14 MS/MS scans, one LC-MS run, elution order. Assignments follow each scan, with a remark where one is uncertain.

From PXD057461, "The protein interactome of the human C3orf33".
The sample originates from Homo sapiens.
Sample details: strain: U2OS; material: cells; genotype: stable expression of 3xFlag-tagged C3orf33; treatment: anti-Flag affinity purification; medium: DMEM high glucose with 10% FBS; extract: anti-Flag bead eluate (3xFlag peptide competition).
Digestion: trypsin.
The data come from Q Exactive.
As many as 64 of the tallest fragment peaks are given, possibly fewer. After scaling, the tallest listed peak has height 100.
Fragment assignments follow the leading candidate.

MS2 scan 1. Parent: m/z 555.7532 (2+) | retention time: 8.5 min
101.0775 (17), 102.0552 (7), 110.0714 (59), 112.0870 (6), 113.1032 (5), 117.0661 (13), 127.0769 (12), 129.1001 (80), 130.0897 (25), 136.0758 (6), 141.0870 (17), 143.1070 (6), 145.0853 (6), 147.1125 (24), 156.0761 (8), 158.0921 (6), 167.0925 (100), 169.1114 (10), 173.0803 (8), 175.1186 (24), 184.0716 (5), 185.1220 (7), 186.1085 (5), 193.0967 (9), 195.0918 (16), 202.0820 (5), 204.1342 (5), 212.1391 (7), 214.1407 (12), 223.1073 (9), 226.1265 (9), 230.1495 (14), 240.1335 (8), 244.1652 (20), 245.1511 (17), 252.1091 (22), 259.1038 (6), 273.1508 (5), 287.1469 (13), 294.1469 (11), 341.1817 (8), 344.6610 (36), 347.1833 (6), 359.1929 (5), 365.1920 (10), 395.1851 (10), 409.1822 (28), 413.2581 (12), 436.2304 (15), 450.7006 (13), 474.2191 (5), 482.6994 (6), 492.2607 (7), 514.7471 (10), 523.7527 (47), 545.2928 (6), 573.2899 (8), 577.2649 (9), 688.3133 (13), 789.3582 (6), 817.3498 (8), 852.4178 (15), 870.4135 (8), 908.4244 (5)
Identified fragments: 147.1125 = y1, 294.1469 = y2, 252.1091 = b2, 365.1920 = b3, 436.2304 = b4, 573.2899 = b5, 287.1469 = b5(2+), 688.3133 = b6, 344.6610 = b6(2+), 817.3498 = b7, 409.1822 = b7(2+), 482.6994 = b8(2+), 230.1495 = y2-64, 359.1929 = y3-64, 474.2191 = y4-64, 852.4178 = y8-64, 347.1833 = b3-18, 167.0925 = a1, 545.2928 = a5, 789.3582 = a7, 523.7527 = precursor-64(2+), 102.0552 = imm. E, 110.0714 = imm. H
Peptide candidates: {"H[Carbamidomethyl]GLAHDEM[Oxidation]K": "50%", "[Carbamidomethyl]-HGLAHDEM[Oxidation]K": "25%", "something else": "25%"}

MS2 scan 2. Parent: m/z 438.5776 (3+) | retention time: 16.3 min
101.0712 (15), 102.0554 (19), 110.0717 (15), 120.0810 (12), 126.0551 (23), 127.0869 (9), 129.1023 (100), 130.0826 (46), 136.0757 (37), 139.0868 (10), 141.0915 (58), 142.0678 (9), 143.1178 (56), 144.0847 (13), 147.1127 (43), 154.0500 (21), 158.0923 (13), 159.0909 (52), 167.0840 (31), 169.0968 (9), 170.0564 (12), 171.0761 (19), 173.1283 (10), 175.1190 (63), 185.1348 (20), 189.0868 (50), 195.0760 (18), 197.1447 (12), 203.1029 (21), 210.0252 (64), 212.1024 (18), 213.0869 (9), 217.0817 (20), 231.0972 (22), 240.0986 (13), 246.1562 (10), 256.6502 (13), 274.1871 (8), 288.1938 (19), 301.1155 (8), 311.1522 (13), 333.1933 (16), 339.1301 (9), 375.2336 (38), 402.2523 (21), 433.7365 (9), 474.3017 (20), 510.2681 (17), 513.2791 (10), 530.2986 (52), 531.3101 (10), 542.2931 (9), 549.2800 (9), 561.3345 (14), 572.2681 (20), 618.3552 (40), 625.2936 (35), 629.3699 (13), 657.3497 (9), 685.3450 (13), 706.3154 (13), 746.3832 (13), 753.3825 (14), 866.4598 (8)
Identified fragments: 175.1190 = y1, 274.1871 = y2, 402.2523 = y3, 530.2986 = y4, 629.3699 = y5, 572.2681 = b4, 685.3450 = b5, 158.0923 = y1-17, 513.2791 = y4-17, 120.0810 = b2-18(2+), 101.0712 = imm. Q, 102.0554 = imm. E
Peptide candidates: {"KQEE[Carbamidomethyl]LVQQVR": "35%", "KQE[Carbamidomethyl]ELVQQVR": "30%", "something else": "35%"}

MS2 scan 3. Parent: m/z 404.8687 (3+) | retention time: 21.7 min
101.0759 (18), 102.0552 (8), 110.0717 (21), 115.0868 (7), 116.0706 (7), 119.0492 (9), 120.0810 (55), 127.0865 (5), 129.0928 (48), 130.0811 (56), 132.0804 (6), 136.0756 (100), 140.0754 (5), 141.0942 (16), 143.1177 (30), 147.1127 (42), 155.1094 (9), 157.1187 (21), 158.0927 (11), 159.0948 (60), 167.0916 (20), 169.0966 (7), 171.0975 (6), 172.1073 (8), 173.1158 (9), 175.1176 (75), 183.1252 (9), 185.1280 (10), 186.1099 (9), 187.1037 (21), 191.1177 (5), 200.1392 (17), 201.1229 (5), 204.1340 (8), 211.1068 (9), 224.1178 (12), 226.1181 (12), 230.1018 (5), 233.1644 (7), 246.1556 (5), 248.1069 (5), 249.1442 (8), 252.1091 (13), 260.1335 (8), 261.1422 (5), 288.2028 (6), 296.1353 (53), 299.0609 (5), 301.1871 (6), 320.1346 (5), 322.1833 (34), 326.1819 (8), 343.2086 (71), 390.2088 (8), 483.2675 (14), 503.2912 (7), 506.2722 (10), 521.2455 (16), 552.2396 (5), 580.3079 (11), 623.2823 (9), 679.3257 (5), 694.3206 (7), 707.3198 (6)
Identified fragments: 175.1176 = y1, 246.1556 = y2, 343.2086 = y3, 172.1073 = y3(2+), 506.2722 = y4, 296.1353 = b2, 521.2455 = b4, 707.3198 = b5, 158.0927 = y1-17, 326.1819 = y3-17, 679.3257 = a5, 110.0717 = imm. H, 136.0756 = imm. Y
Peptide candidates: {"TH[Carbamidomethyl]PQWYPAR": "60%", "[Carbamidomethyl]-THPQWYPAR": "15%", "something else": "25%"}

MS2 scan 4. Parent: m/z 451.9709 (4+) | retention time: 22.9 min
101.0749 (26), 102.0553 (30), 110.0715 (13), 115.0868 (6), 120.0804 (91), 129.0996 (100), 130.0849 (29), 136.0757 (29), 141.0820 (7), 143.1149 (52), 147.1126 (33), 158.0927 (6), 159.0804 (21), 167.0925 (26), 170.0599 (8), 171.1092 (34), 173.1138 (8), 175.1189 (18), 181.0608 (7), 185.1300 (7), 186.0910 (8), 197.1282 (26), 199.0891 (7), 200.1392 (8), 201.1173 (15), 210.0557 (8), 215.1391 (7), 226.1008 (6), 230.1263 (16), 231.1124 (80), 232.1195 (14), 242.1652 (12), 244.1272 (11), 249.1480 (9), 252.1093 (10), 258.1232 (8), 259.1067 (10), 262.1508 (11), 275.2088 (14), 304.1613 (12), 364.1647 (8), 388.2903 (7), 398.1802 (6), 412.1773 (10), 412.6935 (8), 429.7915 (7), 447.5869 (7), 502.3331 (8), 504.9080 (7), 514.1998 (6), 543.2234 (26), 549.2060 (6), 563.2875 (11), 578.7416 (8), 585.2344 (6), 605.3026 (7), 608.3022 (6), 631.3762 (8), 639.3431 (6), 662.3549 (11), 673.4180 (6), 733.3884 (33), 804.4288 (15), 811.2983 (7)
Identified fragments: 147.1126 = y1, 275.2088 = y2, 388.2903 = y3, 502.3331 = y4, 631.3762 = y5, 608.3022 = y10(2+), 130.0849 = y1-17, 258.1232 = b2-18, 259.1067 = b2-17, 412.1773 = b7-18(2+), 543.2234 = b9-18(2+), 578.7416 = b10-18(2+), 514.1998 = int. GH[Carbamidomethyl]FD, 102.0553 = imm. E, 110.0715 = imm. H, 120.0804 = imm. F
Peptide candidates: {"QFQDAGH[Carbamidomethyl]FDAENIKK": "30%", "something else": "70%"}

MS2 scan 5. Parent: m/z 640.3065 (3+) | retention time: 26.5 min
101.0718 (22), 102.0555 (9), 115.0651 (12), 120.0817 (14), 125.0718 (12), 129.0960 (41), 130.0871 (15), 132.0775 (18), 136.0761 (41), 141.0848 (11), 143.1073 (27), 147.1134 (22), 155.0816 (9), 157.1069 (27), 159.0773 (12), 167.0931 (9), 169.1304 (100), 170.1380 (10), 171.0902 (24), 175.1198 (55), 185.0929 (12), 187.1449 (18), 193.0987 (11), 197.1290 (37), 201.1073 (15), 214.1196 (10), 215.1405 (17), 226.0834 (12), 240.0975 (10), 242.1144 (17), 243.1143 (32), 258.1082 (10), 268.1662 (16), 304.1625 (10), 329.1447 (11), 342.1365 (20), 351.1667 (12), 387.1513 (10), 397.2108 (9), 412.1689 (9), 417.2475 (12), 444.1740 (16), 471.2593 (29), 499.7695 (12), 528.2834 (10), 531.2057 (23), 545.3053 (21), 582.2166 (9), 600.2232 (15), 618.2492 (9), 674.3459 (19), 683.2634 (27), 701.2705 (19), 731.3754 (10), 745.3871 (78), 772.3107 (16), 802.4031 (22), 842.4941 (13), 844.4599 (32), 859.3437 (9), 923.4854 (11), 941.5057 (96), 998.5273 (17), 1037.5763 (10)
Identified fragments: 175.1198 = y1, 304.1625 = y2, 417.2475 = y3, 545.3053 = y4, 674.3459 = y5, 745.3871 = y6, 844.4599 = y7, 941.5057 = y8, 471.2593 = y8(2+), 242.1144 = b2, 329.1447 = b3, 444.1740 = b4, 531.2057 = b5, 528.2834 = y4-17, 600.2232 = b6-18, 701.2705 = b7-18, 772.3107 = b8-18, 859.3437 = b9-18, 214.1196 = a2, 268.1662 = int. PVA, 387.1513 = int. PSDS, 397.2108 = int. PVAE, 101.0718 = imm. Q, 102.0555 = imm. E
Peptide candidates: {"[Carbamidomethyl]-SPSDSSTASTPVAEQIER": "70%", "something else": "30%"}

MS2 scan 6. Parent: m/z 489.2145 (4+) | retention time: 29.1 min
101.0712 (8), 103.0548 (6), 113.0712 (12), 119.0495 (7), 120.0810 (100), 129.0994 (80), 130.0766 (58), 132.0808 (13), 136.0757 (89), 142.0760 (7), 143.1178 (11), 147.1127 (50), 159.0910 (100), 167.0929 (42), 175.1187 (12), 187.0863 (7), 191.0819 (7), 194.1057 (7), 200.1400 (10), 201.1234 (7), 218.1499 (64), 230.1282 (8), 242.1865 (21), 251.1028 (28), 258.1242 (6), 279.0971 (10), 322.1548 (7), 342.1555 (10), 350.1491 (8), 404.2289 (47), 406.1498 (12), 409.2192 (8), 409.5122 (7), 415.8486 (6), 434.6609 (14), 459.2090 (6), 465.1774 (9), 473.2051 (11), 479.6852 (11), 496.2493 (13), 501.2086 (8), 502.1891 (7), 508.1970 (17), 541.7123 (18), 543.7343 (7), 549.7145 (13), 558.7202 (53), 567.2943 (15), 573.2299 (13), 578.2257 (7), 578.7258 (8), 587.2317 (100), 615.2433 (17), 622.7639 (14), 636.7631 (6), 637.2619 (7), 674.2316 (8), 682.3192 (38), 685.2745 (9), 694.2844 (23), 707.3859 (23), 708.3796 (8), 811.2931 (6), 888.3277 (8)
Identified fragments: 147.1127 = y1, 218.1499 = y2, 404.2289 = y3, 567.2943 = y4, 682.3192 = y5, 501.2086 = b8(2+), 558.7202 = b9(2+), 587.2317 = b10(2+), 636.7631 = b11(2+), 694.2844 = b12(2+), 200.1400 = y2-18, 201.1234 = y2-17, 194.1057 = y3-17(2+), 549.7145 = b9-18(2+), 578.2257 = b10-18(2+), 685.2745 = b12-18(2+), 230.1282 = int. WA-28, 251.1028 = int. DY-28, 258.1242 = int. WA, 279.0971 = int. DY, 322.1548 = int. YW-28, 350.1491 = int. YW, 465.1774 = int. DYW, 502.1891 = int. DDRD, 120.0810 = imm. F, 136.0757 = imm. Y, 159.0910 = imm. W, 578.7258 = b10-18(2+) 13C, 637.2619 = b11(2+) 13C
Peptide candidates: {"[Carbamidomethyl]-GTFHDDRDDGVDYWAK": "35%", "GTFH[Carbamidomethyl]DDRDDGVDYWAK": "25%", "something else": "40%"}

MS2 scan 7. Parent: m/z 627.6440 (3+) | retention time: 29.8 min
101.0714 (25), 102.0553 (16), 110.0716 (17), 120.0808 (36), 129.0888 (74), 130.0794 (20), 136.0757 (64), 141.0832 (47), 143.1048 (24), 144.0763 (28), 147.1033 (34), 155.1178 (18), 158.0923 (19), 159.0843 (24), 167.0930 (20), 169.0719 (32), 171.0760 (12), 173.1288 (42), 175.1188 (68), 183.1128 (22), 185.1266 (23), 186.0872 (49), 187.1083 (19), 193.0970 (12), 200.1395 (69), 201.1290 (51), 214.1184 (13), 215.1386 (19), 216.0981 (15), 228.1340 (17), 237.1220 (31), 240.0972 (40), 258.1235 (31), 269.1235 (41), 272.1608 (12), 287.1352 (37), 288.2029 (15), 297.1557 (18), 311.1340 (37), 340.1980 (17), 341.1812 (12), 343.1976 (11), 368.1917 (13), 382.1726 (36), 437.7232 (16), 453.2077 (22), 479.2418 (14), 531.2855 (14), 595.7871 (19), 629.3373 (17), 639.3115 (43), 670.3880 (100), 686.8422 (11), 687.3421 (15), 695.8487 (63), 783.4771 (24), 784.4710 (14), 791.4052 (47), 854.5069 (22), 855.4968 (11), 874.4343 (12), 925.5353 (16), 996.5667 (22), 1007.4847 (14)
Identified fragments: no ion series assigned
Peptide candidates: no reliable match

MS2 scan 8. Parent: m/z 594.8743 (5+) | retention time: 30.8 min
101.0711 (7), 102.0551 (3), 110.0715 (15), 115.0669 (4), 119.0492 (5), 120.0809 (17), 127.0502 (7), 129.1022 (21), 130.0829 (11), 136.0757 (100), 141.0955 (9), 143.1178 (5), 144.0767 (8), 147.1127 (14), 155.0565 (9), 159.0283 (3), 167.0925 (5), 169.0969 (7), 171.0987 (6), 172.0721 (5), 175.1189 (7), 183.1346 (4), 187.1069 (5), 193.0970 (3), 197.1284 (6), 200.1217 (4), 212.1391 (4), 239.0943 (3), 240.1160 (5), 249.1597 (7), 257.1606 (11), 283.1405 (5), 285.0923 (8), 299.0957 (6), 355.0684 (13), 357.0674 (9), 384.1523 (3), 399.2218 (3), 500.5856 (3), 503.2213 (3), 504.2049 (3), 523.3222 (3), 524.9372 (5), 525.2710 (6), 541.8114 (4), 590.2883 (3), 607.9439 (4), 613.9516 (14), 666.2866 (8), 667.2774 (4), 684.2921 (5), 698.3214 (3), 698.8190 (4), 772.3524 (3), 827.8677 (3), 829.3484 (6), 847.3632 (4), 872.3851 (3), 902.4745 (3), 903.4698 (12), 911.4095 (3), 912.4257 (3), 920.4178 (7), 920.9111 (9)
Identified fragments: 147.1127 = y1, 523.3222 = y4, 399.2218 = y6(2+), 698.3214 = y11(2+), 920.4178 = y15(2+), 613.9516 = y15(3+), 684.2921 = b6, 847.3632 = b7, 129.1022 = y1-18, 827.8677 = y13-17(2+), 911.4095 = y15-18(2+), 283.1405 = b3-18, 503.2213 = b5-18, 504.2049 = b5-17, 666.2866 = b6-18, 667.2774 = b6-17, 829.3484 = b7-18, 101.0711 = a1, 144.0767 = int. GN-28, 169.0969 = int. PA, 172.0721 = int. GN, 384.1523 = int. YGY, 102.0551 = imm. E, 110.0715 = imm. H, 120.0809 = imm. F, 136.0757 = imm. Y, 698.8190 = y11(2+) 13C, 920.9111 = y15(2+) 13C
Peptide candidates: {"QATYGYYLGNPAEFH[Carbamidomethyl]DSSDHHTFKK": "20%", "QATYGYYLGNPAEFHDSSDH[Carbamidomethyl]HTFKK": "5%", "QATYGYYLGNPAEFHDSSDHH[Carbamidomethyl]TFKK": "5%", "something else": "70%"}

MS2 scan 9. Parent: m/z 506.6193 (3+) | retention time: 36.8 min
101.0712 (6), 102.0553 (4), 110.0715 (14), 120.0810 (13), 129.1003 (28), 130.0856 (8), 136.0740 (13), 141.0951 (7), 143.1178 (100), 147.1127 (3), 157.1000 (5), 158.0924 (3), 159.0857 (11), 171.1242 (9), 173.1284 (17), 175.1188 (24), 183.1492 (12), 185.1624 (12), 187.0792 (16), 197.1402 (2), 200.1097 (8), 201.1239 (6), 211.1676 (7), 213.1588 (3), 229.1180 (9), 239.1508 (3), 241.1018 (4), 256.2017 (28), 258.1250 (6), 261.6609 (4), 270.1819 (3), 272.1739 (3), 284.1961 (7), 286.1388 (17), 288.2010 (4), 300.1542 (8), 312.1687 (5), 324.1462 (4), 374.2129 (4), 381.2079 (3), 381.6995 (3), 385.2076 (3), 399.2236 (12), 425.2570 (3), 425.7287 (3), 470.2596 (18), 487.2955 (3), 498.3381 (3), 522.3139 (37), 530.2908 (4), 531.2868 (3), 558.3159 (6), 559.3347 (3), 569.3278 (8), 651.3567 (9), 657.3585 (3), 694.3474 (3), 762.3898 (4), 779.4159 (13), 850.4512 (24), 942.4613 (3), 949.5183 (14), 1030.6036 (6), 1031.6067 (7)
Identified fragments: 175.1188 = y1, 425.2570 = y3, 522.3139 = y4, 261.6609 = y4(2+), 651.3567 = y5, 779.4159 = y6, 850.4512 = y7, 425.7287 = y7(2+), 949.5183 = y8, 284.1961 = b2, 399.2236 = b3, 470.2596 = b4, 569.3278 = b5, 158.0924 = y1-17, 762.3898 = y6-17, 381.6995 = y6-17(2+), 381.2079 = b3-18, 143.1178 = a1, 256.2017 = a2, 201.1239 = int. LD-28, 229.1180 = int. LD, 270.1819 = int. AVV, 286.1388 = int. DAV, 300.1542 = int. LDA, 385.2076 = int. DAVV, 101.0712 = imm. Q, 102.0553 = imm. E, 110.0715 = imm. H
Peptide candidates: {"[Carbamidomethyl]-ILDAVVAQEPLHR": "75%", "something else": "25%"}

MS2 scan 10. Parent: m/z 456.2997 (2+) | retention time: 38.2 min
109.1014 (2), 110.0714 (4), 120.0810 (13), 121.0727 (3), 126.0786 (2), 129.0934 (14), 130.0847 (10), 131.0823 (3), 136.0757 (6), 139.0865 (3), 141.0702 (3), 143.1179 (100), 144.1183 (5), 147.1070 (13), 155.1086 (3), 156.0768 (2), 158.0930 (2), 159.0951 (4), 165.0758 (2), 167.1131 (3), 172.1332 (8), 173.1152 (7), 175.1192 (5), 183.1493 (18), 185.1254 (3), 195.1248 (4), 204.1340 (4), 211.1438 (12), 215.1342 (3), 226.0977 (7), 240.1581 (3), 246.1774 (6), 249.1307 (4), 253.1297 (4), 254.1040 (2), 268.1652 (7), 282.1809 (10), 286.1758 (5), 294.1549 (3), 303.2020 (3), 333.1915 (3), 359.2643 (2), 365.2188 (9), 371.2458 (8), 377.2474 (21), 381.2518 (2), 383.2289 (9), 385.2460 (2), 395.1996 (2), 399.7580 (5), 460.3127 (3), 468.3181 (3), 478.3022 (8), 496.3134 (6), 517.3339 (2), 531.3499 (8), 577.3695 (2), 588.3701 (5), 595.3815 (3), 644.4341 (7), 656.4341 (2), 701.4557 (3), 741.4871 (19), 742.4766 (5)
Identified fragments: 359.2643 = y3, 460.3127 = y4, 531.3499 = y5, 644.4341 = y6, 741.4871 = y7, 371.2458 = y7(2+), 268.1652 = b2, 381.2518 = b3, 130.0847 = y1-17, 143.1179 = a1, 282.1809 = int. PLA, 286.1758 = int. LAT, 383.2289 = int. PLAT, 385.2460 = int. ATIV, 496.3134 = int. PLATI, 595.3815 = int. PLATIV
Peptide candidates: {"[Carbamidomethyl]-LPLATIVK": "75%", "something else": "25%"}

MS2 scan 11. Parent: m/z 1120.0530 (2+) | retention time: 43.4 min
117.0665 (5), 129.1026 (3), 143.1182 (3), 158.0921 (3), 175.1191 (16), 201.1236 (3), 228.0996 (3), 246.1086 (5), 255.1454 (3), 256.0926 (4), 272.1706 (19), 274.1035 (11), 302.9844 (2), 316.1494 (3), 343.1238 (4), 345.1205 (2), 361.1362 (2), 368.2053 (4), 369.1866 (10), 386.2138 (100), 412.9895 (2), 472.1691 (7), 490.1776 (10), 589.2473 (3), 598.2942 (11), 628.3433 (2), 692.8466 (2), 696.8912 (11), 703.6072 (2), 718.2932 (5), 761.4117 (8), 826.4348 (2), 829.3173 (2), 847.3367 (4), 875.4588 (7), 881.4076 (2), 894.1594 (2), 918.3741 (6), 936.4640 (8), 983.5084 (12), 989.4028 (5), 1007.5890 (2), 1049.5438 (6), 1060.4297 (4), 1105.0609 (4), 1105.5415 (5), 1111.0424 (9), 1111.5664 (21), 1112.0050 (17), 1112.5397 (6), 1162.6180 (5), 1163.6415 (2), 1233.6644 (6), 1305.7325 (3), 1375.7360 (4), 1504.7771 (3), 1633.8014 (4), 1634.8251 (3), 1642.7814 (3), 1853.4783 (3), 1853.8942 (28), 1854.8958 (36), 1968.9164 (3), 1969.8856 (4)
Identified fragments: 175.1191 = y1, 272.1706 = y2, 386.2138 = y3, 598.2942 = y5, 696.8912 = y13(2+), 761.4117 = y14(2+), 875.4588 = y16(2+), 983.5084 = y18(2+), 274.1035 = b2, 361.1362 = b3, 490.1776 = b4, 589.2473 = b5, 718.2932 = b6, 847.3367 = b7, 918.3741 = b8, 989.4028 = b9, 1060.4297 = b10, 1853.8942 = b17, 158.0921 = y1-17, 255.1454 = y2-17, 368.2053 = y3-18, 369.1866 = y3-17, 936.4640 = y8-17, 1049.5438 = y9-17, 1162.6180 = y10-17, 1233.6644 = y11-17, 1375.7360 = y13-17, 1504.7771 = y14-17, 256.0926 = b2-18, 343.1238 = b3-18, 472.1691 = b4-18, 829.3173 = b7-18, 117.0665 = a1, 246.1086 = a2, 1111.0424 = precursor-18(2+), 316.1494 = int. SEV, 1854.8958 = b17 13C
Peptide candidates: {"[Carbamidomethyl]-SESEVEEAAAIIAQRPDNPR": "70%", "something else": "30%"}

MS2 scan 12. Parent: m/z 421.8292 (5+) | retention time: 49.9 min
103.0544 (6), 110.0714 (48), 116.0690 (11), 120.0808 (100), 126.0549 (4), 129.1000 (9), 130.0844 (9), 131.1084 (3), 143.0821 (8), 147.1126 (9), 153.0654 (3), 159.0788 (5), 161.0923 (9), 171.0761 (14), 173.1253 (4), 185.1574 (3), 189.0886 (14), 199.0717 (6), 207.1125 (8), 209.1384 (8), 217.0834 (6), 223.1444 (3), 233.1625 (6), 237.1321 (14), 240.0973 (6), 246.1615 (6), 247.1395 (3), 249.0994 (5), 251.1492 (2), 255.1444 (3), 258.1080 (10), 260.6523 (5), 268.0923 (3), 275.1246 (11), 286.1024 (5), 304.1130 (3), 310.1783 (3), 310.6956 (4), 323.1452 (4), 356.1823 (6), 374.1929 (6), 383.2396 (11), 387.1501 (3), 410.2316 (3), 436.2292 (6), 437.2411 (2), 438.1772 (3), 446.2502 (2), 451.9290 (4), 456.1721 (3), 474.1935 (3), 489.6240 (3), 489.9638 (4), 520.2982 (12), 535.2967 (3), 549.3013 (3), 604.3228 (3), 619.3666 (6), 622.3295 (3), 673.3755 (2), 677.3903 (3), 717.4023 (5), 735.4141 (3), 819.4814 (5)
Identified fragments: 147.1126 = y1, 383.2396 = y3, 520.2982 = y4, 260.6523 = y4(2+), 619.3666 = y5, 819.4814 = y7, 677.3903 = y11(2+), 451.9290 = y11(3+), 489.6240 = y12(3+), 189.0886 = b2, 130.0844 = y1-17, 171.0761 = b2-18, 258.1080 = b3-18, 387.1501 = b4-18, 161.0923 = a2, 199.0717 = int. SE-18, 209.1384 = int. VH-28, 217.0834 = int. SE, 237.1321 = int. VH, 275.1246 = int. HH, 286.1024 = int. SES-18, 304.1130 = int. SES, 323.1452 = int. QH[Carbamidomethyl], 374.1929 = int. VHH, 436.2292 = int. IQH[Carbamidomethyl], 535.2967 = int. QH[Carbamidomethyl]IV, 110.0714 = imm. H, 120.0808 = imm. F
Peptide candidates: {"STSESFIQH[Carbamidomethyl]IVSLVHHVK": "70%", "something else": "30%"}

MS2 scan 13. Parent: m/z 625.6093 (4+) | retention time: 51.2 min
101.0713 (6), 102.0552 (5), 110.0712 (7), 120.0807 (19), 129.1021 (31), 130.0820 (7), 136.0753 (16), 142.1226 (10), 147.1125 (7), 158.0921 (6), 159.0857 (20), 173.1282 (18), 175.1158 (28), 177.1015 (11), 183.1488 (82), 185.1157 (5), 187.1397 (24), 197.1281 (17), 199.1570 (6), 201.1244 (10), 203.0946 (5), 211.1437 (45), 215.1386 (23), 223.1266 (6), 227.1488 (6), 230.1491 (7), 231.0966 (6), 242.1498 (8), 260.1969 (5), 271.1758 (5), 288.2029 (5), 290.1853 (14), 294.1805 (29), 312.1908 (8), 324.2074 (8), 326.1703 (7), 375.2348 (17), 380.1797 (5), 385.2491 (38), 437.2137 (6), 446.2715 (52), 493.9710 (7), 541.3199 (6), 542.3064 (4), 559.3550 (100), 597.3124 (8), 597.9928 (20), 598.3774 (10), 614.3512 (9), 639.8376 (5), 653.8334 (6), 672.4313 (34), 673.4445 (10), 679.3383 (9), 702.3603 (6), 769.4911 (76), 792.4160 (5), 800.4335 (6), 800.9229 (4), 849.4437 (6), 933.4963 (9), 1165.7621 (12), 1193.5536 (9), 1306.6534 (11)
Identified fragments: 175.1158 = y1, 288.2029 = y2, 375.2348 = y3, 446.2715 = y4, 559.3550 = y5, 769.4911 = y7, 385.2491 = y7(2+), 215.1386 = b2, 1306.6534 = b11, 653.8334 = b11(2+), 702.3603 = b12(2+), 158.0921 = y1-17, 271.1758 = y2-17, 197.1281 = b2-18, 326.1703 = b3-18, 173.1282 = int. SL-28, 183.1488 = int. IP-28, 201.1244 = int. SL, 211.1437 = int. IP, 231.0966 = int. TE, 294.1805 = int. PIT-18, 312.1908 = int. PIT, 437.2137 = int. IEH[Carbamidomethyl], 102.0552 = imm. E, 110.0712 = imm. H
Peptide candidates: {"ITENGLEIEH[Carbamidomethyl]IPITLPIIASLR": "25%", "ITENGLEIE[Carbamidomethyl]HIPITLPIIASLR": "5%", "ITENGLE[Carbamidomethyl]IEHIPITLPIIASLR": "5%", "something else": "65%"}

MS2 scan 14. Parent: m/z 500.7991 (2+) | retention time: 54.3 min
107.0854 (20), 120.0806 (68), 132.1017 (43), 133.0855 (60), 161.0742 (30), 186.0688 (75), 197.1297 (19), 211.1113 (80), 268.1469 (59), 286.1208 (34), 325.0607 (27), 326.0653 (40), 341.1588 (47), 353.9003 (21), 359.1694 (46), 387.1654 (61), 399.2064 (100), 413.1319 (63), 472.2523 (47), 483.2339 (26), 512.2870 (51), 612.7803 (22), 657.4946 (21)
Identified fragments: 132.1017 = y1, 286.1208 = b2, 399.2064 = b3, 512.2870 = b4, 161.0742 = a1, 120.0806 = imm. F
Peptide candidates: {"[Carbamidomethyl]-MPIIPFLL": "65%", "something else": "35%"}